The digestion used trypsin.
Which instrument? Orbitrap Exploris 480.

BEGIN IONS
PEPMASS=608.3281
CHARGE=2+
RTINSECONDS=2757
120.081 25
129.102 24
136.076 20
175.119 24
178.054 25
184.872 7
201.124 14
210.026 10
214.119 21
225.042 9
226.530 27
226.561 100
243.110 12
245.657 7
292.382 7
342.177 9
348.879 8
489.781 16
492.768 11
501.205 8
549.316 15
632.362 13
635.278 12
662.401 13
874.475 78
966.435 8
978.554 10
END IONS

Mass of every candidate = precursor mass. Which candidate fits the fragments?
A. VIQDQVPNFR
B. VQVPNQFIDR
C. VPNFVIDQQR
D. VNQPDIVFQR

D (VNQPDIVFQR).

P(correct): 99%
Explained peaks:
874.475 → y7
120.081 → imm. F
175.119 → y1
214.119 → b2
549.316 → y4
662.401 → y5
492.768 → y8-H2O(2+)
342.177 → b3